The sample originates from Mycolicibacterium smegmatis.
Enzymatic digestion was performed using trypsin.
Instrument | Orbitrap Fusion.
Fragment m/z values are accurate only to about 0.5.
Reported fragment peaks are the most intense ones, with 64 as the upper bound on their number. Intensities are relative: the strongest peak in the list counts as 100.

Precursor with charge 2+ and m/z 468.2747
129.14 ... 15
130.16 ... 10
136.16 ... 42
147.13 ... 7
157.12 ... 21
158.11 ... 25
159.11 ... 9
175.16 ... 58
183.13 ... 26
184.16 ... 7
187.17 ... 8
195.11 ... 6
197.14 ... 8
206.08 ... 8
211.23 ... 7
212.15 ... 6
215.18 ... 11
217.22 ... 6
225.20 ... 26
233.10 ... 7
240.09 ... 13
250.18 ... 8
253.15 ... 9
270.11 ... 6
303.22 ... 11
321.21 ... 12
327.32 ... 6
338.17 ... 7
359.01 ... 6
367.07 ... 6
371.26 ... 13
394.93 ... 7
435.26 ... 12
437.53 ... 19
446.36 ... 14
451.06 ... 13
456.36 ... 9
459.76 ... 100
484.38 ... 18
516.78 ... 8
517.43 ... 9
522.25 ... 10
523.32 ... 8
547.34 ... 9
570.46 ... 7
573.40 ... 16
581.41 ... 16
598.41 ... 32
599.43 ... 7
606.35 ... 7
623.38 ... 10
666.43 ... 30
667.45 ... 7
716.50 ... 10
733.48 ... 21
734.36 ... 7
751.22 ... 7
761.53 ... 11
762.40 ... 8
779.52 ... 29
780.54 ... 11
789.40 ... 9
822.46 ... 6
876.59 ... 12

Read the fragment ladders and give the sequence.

The precursor has m/z 468.2747 and charge 2+, which gives a neutral mass of 934.535 Da.

The y series is read from the C-terminus and starts from water plus a proton (19.018):
y1 175.16: +156.14 = R
y2 338.17: +163.01 = Y
y ion 666.43: +328.26 = a gap that this step does not resolve
y ion 779.52: +113.09 = L/I
Subtracting the last y ion from MH+: 156.02 = R

b-ion series, N-terminus onward, starting at 1.007 (a proton):
b2 270.11: +269.10 = a gap that may be L/I + R (this step gives no order)
b3 371.26: +101.15 = T
b4 484.38: +113.12 = L/I
b5 598.41: +114.03 = N
b6 761.53: +163.12 = Y
Delta (MH+ - H2O - last b): 156.00 = R

The matched sequence, RLTLNYR, has a theoretical mass of 934.535 Da. The ladders do not distinguish L from I.

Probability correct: 0.99
Identified fragments: y1 = 175.16; imm. Y = 136.16; b5 = 598.41; y5 = 666.43; y6 = 779.52; y1-NH3 = 158.11; a6 = 733.48; y1-H2O = 157.12; b4 = 484.38; b5-NH3 = 581.41; a1 = 129.14; b3 = 371.26; y2-NH3 = 321.21; y3-NH3 = 435.26; b6 = 761.53; y6 iso1 = 780.54; a4 = 456.36; b2-NH3 = 253.15; y5 iso1 = 667.45; y2 = 338.17; a5 = 570.46; b5 iso1 = 599.43; b2 = 270.11